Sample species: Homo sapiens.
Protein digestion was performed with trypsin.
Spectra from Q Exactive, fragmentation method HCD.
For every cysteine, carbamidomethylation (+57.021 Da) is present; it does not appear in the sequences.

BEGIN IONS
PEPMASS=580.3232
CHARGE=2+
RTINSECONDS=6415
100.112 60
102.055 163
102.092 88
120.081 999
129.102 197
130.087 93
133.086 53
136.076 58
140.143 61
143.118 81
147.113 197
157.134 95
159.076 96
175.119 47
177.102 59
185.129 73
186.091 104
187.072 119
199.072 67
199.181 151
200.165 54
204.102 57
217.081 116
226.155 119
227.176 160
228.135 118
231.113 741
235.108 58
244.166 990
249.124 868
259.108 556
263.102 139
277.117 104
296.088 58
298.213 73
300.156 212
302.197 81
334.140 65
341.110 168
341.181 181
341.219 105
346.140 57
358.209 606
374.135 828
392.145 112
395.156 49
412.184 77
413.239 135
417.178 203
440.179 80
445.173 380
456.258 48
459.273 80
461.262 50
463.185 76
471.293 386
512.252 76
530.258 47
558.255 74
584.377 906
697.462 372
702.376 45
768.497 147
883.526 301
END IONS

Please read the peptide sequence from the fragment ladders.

The 2+ precursor at m/z 580.3232 corresponds to a neutral mass of 1158.632 Da.

y series read C-terminus first; origin at water plus a proton (19.018):
y1 147.113: +128.095 = K
y2 244.166: +97.053 = P
y3 358.209: +114.043 = N
y4 471.293: +113.084 = L/I
y5 584.377: +113.084 = L/I
y6 697.462: +113.085 = L/I
y7 768.497: +71.035 = A
y8 883.526: +115.029 = D
MH+ exceeds the last y ion by 276.11, corresponding to a gap that could be E + F

b series, N-terminal end first, starting from the mass of a proton (1.007):
b2 277.117: +276.110 = a gap that could be E + F
b3 392.145: +115.028 = D
b4 463.185: +71.040 = A

Together the steps give [276.110]DALLLNPK, with each open stretch written as its mass. Mass does not tell L from I, so L stands for either.

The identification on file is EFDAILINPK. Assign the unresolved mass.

The gap of 276.110 is EF, calculated 276.111.
Calculated mass 1158.628 Da; observed 1158.632 Da.

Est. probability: 99%
Matched peaks: 102.055 = a1, 120.081 = immonium F, 129.102 = y1-H2O, 130.087 = y1-NH3, 147.113 = y1, 157.134 = int(AI-CO), 159.076 = int(DA-CO), 185.129 = int(AI), 187.072 = int(DA), 199.181 = int(IL-CO), 226.155 = y2-H2O, 227.176 = int(IL), 228.135 = int(IN), 235.108 = int(FD-CO), 244.166 = y2, 249.124 = a2, 259.108 = b2-H2O, 263.102 = int(FD), 277.117 = b2, 298.213 = int(AIL), 300.156 = int(DAI), 334.140 = int(FDA), 341.181 = y3-NH3, 341.219 = int(LIN), 358.209 = y3, 374.135 = b3-H2O, 392.145 = b3, 413.239 = int(DAIL), 445.173 = b4-H2O, 463.185 = b4, 471.293 = y4, 558.255 = b5-H2O, 584.377 = y5, 697.462 = y6, 768.497 = y7, 883.526 = y8